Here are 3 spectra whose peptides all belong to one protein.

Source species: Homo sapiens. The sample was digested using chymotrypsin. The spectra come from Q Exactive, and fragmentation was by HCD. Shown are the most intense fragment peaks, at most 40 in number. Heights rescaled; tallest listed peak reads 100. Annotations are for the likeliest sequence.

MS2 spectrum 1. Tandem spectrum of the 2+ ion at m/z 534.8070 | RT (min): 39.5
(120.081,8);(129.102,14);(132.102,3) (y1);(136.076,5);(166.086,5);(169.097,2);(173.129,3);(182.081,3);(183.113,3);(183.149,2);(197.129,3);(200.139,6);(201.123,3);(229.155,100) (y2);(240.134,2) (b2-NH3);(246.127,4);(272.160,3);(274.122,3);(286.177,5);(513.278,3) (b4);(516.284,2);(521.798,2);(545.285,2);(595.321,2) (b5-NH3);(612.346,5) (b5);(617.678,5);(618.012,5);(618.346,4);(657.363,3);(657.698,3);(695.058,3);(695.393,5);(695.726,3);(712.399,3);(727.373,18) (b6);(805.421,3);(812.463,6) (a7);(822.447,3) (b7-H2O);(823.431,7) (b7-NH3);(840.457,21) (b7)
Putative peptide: KQQQVDIPL (near certain, 99%)

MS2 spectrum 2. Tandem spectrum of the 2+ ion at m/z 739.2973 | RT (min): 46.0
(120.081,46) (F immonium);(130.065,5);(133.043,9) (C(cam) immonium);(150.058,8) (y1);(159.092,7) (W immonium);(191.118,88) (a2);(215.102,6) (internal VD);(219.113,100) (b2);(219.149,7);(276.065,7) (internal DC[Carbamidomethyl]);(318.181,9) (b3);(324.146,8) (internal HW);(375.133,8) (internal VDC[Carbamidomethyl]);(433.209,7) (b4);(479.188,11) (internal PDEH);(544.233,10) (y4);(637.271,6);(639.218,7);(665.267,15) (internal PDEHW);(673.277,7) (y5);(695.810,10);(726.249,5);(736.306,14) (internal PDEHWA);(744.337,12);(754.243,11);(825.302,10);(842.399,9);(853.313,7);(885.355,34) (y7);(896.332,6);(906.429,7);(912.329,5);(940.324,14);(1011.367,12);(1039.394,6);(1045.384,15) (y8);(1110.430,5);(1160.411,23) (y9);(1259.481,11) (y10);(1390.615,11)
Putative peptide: AFVDC[Carbamidomethyl]PDEHWAM (near certain, 99%)

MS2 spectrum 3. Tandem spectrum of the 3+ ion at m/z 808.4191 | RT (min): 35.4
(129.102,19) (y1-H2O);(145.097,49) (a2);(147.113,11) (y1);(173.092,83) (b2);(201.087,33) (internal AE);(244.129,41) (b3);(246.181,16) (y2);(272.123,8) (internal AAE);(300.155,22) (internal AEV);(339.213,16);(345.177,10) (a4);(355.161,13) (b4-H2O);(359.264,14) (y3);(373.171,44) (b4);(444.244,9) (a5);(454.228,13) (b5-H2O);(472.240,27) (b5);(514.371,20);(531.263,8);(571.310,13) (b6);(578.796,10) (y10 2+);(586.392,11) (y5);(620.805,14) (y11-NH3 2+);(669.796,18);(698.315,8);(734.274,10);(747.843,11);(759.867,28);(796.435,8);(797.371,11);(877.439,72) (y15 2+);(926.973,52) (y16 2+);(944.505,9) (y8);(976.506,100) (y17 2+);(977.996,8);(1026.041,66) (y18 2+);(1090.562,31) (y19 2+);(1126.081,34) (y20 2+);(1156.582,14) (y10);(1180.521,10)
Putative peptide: TAAEVVVPRDQTPDENDQVIVK (near certain, 99%)

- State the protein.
  Insulin-like growth factor 2 mRNA-binding protein 1 (IGF2BP1, Q9NZI8).

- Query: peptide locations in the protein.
  AFVDCPDEHWAM (40-51), KQQQVDIPL (190-198), TAAEVVVPRDQTPDENDQVIVK (517-538).

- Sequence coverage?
  Residues covered: 43; residues in the protein: 577; coverage: 7%.